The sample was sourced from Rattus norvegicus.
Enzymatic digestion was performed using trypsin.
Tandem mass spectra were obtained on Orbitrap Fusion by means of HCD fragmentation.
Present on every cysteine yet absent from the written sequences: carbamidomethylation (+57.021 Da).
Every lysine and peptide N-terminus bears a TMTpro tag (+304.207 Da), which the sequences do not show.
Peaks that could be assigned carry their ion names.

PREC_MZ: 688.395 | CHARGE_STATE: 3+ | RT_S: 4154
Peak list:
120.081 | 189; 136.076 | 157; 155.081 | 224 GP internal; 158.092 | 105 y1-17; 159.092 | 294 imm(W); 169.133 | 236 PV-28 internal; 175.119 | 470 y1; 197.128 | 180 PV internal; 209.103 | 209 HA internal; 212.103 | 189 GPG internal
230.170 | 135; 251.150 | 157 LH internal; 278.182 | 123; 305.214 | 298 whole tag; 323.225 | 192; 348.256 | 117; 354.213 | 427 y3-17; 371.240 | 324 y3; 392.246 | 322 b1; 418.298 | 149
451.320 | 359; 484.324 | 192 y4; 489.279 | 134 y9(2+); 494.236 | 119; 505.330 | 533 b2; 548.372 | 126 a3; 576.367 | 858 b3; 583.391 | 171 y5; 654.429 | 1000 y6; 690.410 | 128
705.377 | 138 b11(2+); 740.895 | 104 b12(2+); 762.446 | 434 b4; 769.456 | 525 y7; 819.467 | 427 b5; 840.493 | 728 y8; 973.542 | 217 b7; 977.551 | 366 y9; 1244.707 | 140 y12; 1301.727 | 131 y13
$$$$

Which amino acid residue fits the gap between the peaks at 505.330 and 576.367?
Subtraction gives 71.037, which matches the residue mass of alanine (A) (71.037).

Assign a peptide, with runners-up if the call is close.
#1 SLAWGPGLHADAVLPVR (99%)

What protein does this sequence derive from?
Protein O-glucosyltransferase 3 (Poglut3, Q566E5), residues 32 to 48.

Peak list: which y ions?
y1, y3, y4, y5, y6, y7, y8, y9, y12 and y13.

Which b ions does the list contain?
b1, b2, b3, b4, b5, b7, b11 and b12.